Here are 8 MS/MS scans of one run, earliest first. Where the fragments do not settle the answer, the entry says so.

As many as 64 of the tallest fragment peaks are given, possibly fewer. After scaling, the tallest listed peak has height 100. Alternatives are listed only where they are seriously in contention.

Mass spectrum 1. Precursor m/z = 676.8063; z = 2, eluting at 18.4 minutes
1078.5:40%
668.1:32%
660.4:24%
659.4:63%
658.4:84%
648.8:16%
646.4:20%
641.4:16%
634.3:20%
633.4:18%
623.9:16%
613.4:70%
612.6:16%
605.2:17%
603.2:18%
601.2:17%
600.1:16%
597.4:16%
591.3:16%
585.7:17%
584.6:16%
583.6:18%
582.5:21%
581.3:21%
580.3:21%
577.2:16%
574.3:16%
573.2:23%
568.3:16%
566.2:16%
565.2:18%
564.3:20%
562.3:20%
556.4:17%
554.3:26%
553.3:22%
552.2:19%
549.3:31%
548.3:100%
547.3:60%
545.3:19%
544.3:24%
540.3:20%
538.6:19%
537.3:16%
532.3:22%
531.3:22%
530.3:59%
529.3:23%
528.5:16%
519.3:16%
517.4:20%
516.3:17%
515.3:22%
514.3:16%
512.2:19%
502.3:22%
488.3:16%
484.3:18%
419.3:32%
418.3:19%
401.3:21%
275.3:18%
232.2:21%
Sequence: unknown

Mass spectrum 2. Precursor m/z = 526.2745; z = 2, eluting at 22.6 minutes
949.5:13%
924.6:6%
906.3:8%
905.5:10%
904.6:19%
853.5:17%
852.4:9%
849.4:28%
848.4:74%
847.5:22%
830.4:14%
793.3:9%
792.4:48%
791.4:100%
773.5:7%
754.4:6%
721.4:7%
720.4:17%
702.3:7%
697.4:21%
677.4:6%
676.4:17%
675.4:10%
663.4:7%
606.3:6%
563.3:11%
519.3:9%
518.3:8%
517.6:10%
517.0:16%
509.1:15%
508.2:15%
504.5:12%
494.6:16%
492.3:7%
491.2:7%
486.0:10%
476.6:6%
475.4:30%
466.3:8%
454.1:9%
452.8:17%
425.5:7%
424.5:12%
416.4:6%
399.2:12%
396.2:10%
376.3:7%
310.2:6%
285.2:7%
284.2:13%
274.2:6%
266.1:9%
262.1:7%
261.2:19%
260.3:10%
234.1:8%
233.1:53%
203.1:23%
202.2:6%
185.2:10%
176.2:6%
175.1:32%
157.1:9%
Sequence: FLANDDTKK, probability 0.98
Modifications: none
Elemental formula: C46H74N12O16
Order not fixed by the main ion series: T7-K9
Marked peaks:
949.5:13% [unknown]
924.6:6% [unknown]
906.3:8% [unknown]
905.5:10% [unknown]
904.6:19% [y8]
853.5:17% [unknown]
852.4:9% [unknown]
849.4:28% [unknown]
848.4:74% [unknown]
847.5:22% [unknown]
830.4:14% [unknown]
793.3:9% [unknown]
792.4:48% [y7 13C]
791.4:100% [y7]
773.5:7% [y7-H2O]
754.4:6% [unknown]
721.4:7% [y6 13C]
720.4:17% [y6]
702.3:7% [y6-H2O]
697.4:21% [unknown]
677.4:6% [b6 13C]
676.4:17% [b6]
675.4:10% [unknown]
663.4:7% [unknown]
606.3:6% [y5]
563.3:11% [unknown]
519.3:9% [unknown]
518.3:8% [unknown]
517.6:10% [unknown]
517.0:16% [unknown]
509.1:15% [unknown]
508.2:15% [unknown]
504.5:12% [unknown]
494.6:16% [unknown]
492.3:7% [unknown]
491.2:7% [unknown]
486.0:10% [unknown]
476.6:6% [unknown]
475.4:30% [unknown]
466.3:8% [unknown]
454.1:9% [unknown]
452.8:17% [y8^2]
425.5:7% [unknown]
424.5:12% [unknown]
416.4:6% [unknown]
399.2:12% [unknown]
396.2:10% [y7^2]
376.3:7% [y3]
310.2:6% [unknown]
285.2:7% [unknown]
284.2:13% [unknown]
274.2:6% [unknown]
266.1:9% [unknown]
262.1:7% [unknown]
261.2:19% [b2]
260.3:10% [unknown]
234.1:8% [unknown]
233.1:53% [a2]
203.1:23% [unknown]
202.2:6% [unknown]
185.2:10% [unknown]
176.2:6% [unknown]
175.1:32% [unknown]
157.1:9% [unknown]

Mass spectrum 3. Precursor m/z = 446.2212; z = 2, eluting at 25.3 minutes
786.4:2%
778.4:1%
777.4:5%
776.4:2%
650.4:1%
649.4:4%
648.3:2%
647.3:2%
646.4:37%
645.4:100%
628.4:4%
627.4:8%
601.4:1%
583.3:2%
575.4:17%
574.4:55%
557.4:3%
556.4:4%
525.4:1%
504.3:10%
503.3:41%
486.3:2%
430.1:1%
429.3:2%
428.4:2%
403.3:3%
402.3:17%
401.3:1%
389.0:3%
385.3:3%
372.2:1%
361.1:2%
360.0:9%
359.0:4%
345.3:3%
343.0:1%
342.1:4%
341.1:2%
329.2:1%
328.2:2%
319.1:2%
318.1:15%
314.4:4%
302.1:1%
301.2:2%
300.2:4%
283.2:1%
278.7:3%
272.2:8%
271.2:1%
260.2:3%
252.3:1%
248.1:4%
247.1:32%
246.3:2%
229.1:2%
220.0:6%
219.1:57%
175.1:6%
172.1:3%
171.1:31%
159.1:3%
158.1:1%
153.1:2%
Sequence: DMAATGGIR, probability 0.98
Modifications: none
Elemental formula: C35H62N12O13S
Order not fixed by the main ion series: D1-M2, G7-I8
Marked peaks:
786.4:2% [unknown]
778.4:1% [unknown]
777.4:5% [unknown]
776.4:2% [unknown]
650.4:1% [unknown]
649.4:4% [unknown]
648.3:2% [unknown]
647.3:2% [unknown]
646.4:37% [y7 13C]
645.4:100% [y7]
628.4:4% [unknown]
627.4:8% [y7-H2O]
601.4:1% [unknown]
583.3:2% [unknown]
575.4:17% [y6 13C]
574.4:55% [y6]
557.4:3% [unknown]
556.4:4% [y6-H2O]
525.4:1% [unknown]
504.3:10% [y5 13C]
503.3:41% [y5]
486.3:2% [y5-NH3]
430.1:1% [unknown]
429.3:2% [unknown]
428.4:2% [unknown]
403.3:3% [y4 13C]
402.3:17% [y4]
401.3:1% [unknown]
389.0:3% [unknown]
385.3:3% [y4-NH3]
372.2:1% [unknown]
361.1:2% [unknown]
360.0:9% [unknown]
359.0:4% [unknown]
345.3:3% [y3]
343.0:1% [unknown]
342.1:4% [unknown]
341.1:2% [unknown]
329.2:1% [unknown]
328.2:2% [unknown]
319.1:2% [unknown]
318.1:15% [b3]
314.4:4% [unknown]
302.1:1% [unknown]
301.2:2% [unknown]
300.2:4% [b3-H2O]
283.2:1% [unknown]
278.7:3% [unknown]
272.2:8% [unknown]
271.2:1% [unknown]
260.2:3% [unknown]
252.3:1% [unknown]
248.1:4% [unknown]
247.1:32% [b2]
246.3:2% [unknown]
229.1:2% [b2-H2O]
220.0:6% [unknown]
219.1:57% [a2]
175.1:6% [y1]
172.1:3% [unknown]
171.1:31% [unknown]
159.1:3% [unknown]
158.1:1% [unknown]
153.1:2% [unknown]

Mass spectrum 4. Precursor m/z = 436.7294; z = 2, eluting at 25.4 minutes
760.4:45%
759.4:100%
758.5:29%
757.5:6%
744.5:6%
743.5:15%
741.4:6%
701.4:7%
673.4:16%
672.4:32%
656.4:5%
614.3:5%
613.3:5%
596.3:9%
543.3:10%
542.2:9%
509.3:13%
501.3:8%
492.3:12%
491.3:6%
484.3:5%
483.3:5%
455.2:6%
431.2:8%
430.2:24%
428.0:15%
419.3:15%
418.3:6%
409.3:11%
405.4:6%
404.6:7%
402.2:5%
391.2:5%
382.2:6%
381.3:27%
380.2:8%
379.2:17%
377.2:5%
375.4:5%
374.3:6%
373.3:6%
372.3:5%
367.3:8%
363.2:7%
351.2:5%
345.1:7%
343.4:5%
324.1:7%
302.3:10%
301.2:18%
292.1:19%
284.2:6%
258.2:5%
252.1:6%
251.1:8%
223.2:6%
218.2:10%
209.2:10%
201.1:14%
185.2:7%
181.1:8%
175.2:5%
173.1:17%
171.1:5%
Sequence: ISYQYAK, probability 0.85
Modifications: none
Elemental formula: C41H61N9O12
Order not fixed by the main ion series: A6-K7
Marked peaks:
760.4:45% [y6 13C]
759.4:100% [y6]
758.5:29% [unknown]
757.5:6% [unknown]
744.5:6% [unknown]
743.5:15% [unknown]
741.4:6% [y6-H2O]
701.4:7% [unknown]
673.4:16% [y5 13C]
672.4:32% [y5]
656.4:5% [unknown]
614.3:5% [unknown]
613.3:5% [unknown]
596.3:9% [unknown]
543.3:10% [unknown]
542.2:9% [unknown]
509.3:13% [y4]
501.3:8% [unknown]
492.3:12% [b4]
491.3:6% [y4-H2O]
484.3:5% [unknown]
483.3:5% [unknown]
455.2:6% [unknown]
431.2:8% [unknown]
430.2:24% [unknown]
428.0:15% [precursor-H2O^2]
419.3:15% [unknown]
418.3:6% [unknown]
409.3:11% [unknown]
405.4:6% [unknown]
404.6:7% [unknown]
402.2:5% [unknown]
391.2:5% [unknown]
382.2:6% [y3 13C]
381.3:27% [y3]
380.2:8% [unknown]
379.2:17% [unknown]
377.2:5% [unknown]
375.4:5% [unknown]
374.3:6% [unknown]
373.3:6% [unknown]
372.3:5% [unknown]
367.3:8% [unknown]
363.2:7% [y3-H2O]
351.2:5% [unknown]
345.1:7% [unknown]
343.4:5% [unknown]
324.1:7% [unknown]
302.3:10% [unknown]
301.2:18% [unknown]
292.1:19% [unknown]
284.2:6% [unknown]
258.2:5% [unknown]
252.1:6% [unknown]
251.1:8% [unknown]
223.2:6% [unknown]
218.2:10% [y2]
209.2:10% [unknown]
201.1:14% [b2]
185.2:7% [unknown]
181.1:8% [unknown]
175.2:5% [unknown]
173.1:17% [a2]
171.1:5% [unknown]

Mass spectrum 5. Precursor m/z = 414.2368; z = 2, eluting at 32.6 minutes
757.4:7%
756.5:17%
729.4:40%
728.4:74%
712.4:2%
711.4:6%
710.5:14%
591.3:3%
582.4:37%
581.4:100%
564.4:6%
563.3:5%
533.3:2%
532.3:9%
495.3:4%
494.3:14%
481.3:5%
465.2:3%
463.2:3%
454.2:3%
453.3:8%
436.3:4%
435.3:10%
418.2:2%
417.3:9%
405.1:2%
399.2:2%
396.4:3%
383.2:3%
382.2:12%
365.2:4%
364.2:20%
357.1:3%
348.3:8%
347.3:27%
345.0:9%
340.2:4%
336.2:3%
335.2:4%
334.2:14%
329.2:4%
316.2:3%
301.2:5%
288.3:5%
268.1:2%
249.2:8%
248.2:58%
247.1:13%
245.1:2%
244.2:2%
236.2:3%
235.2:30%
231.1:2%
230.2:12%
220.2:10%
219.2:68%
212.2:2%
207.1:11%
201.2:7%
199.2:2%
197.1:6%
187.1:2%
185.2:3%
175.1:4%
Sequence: VFSFVTK, probability 0.85
Modifications: none
Elemental formula: C41H62N8O10
Order not fixed by the main ion series: T6-K7
Marked peaks:
757.4:7% [unknown]
756.5:17% [unknown]
729.4:40% [y6 13C]
728.4:74% [y6]
712.4:2% [unknown]
711.4:6% [unknown]
710.5:14% [y6-H2O]
591.3:3% [unknown]
582.4:37% [y5 13C]
581.4:100% [y5]
564.4:6% [y5-NH3]
563.3:5% [unknown]
533.3:2% [unknown]
532.3:9% [unknown]
495.3:4% [y4 13C]
494.3:14% [y4]
481.3:5% [b4]
465.2:3% [unknown]
463.2:3% [b4-H2O]
454.2:3% [unknown]
453.3:8% [a4]
436.3:4% [unknown]
435.3:10% [unknown]
418.2:2% [unknown]
417.3:9% [unknown]
405.1:2% [unknown]
399.2:2% [unknown]
396.4:3% [unknown]
383.2:3% [unknown]
382.2:12% [unknown]
365.2:4% [unknown]
364.2:20% [unknown]
357.1:3% [unknown]
348.3:8% [unknown]
347.3:27% [y3]
345.0:9% [unknown]
340.2:4% [unknown]
336.2:3% [unknown]
335.2:4% [unknown]
334.2:14% [b3]
329.2:4% [y3-H2O]
316.2:3% [b3-H2O]
301.2:5% [unknown]
288.3:5% [unknown]
268.1:2% [unknown]
249.2:8% [unknown]
248.2:58% [y2]
247.1:13% [b2]
245.1:2% [unknown]
244.2:2% [unknown]
236.2:3% [unknown]
235.2:30% [unknown]
231.1:2% [unknown]
230.2:12% [y2-H2O or b2-NH3]
220.2:10% [unknown]
219.2:68% [a2]
212.2:2% [unknown]
207.1:11% [unknown]
201.2:7% [unknown]
199.2:2% [unknown]
197.1:6% [unknown]
187.1:2% [unknown]
185.2:3% [unknown]
175.1:4% [unknown]

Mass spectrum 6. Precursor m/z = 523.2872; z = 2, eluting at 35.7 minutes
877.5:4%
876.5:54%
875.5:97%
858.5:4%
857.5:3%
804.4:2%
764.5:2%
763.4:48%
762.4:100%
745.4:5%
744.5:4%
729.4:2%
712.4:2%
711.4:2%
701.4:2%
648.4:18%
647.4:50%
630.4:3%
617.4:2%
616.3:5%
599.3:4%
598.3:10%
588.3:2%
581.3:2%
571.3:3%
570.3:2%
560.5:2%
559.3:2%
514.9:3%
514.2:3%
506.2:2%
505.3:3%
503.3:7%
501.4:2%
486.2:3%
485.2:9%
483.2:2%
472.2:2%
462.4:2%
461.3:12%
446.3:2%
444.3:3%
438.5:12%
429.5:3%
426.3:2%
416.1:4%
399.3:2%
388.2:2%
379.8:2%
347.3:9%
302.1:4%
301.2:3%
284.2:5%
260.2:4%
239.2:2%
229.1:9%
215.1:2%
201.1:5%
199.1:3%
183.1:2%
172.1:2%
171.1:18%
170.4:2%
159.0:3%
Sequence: GIIDWNSIK, probability 0.95
Modifications: none
Elemental formula: C48H76N12O14
Order not fixed by the main ion series: G1-I2, I8-K9
Marked peaks:
877.5:4% [unknown]
876.5:54% [y7 13C]
875.5:97% [y7]
858.5:4% [y7-NH3]
857.5:3% [y7-H2O]
804.4:2% [unknown]
764.5:2% [unknown]
763.4:48% [y6 13C]
762.4:100% [y6]
745.4:5% [y6-NH3]
744.5:4% [y6-H2O]
729.4:2% [unknown]
712.4:2% [unknown]
711.4:2% [unknown]
701.4:2% [unknown]
648.4:18% [y5 13C]
647.4:50% [y5]
630.4:3% [y5-NH3]
617.4:2% [unknown]
616.3:5% [unknown]
599.3:4% [unknown]
598.3:10% [unknown]
588.3:2% [unknown]
581.3:2% [unknown]
571.3:3% [unknown]
570.3:2% [unknown]
560.5:2% [unknown]
559.3:2% [unknown]
514.9:3% [unknown]
514.2:3% [unknown]
506.2:2% [unknown]
505.3:3% [unknown]
503.3:7% [unknown]
501.4:2% [unknown]
486.2:3% [unknown]
485.2:9% [unknown]
483.2:2% [unknown]
472.2:2% [unknown]
462.4:2% [y4 13C]
461.3:12% [y4]
446.3:2% [unknown]
444.3:3% [y4-NH3]
438.5:12% [y7^2]
429.5:3% [unknown]
426.3:2% [unknown]
416.1:4% [unknown]
399.3:2% [b4]
388.2:2% [unknown]
379.8:2% [unknown]
347.3:9% [y3]
302.1:4% [unknown]
301.2:3% [unknown]
284.2:5% [b3]
260.2:4% [y2]
239.2:2% [unknown]
229.1:9% [unknown]
215.1:2% [unknown]
201.1:5% [unknown]
199.1:3% [unknown]
183.1:2% [unknown]
172.1:2% [unknown]
171.1:18% [b2]
170.4:2% [unknown]
159.0:3% [Imm-W]

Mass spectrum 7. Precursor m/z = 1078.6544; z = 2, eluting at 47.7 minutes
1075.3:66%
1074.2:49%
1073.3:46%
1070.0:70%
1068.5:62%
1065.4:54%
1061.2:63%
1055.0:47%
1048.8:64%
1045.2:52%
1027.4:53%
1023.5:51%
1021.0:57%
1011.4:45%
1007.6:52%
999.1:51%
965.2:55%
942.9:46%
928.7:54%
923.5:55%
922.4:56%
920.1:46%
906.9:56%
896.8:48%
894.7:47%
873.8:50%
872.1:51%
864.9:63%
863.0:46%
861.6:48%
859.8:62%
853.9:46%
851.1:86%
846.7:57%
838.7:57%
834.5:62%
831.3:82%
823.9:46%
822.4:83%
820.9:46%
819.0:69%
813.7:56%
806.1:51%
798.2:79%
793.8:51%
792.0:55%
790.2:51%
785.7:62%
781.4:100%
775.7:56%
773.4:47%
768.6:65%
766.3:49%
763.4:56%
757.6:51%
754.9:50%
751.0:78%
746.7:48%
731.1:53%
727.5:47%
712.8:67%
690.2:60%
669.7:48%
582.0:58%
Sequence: none found

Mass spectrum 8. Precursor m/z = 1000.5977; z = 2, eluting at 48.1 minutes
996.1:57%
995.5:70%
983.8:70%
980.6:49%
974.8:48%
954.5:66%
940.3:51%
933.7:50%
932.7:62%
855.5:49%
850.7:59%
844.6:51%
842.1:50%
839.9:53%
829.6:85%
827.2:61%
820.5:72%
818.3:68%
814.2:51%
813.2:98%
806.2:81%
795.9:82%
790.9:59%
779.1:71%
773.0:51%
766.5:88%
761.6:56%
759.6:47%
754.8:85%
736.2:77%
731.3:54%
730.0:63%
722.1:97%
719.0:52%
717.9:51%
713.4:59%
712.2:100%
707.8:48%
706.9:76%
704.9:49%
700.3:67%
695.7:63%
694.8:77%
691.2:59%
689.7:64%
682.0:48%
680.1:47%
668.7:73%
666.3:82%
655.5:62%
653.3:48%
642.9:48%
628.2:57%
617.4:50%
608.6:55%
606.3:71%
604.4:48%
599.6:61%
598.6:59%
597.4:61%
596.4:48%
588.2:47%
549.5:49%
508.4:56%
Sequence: none found

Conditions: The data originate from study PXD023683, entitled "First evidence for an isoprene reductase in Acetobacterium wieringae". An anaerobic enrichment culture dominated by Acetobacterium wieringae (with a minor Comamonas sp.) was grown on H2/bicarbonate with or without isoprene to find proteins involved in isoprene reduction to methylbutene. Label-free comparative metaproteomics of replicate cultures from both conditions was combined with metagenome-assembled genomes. Recorded for this sample: organism: enrichment culture (Acetobacterium wieringae and Comamonas sp.); material: cells; medium: H2/bicarbonate minimal medium; treatment: isoprene; time: 10 days. Proteins were proteolysed with trypsin. Instrument: Orbitrap Fusion Lumos, HCD. Fragment m/z values are accurate only to about 0.5.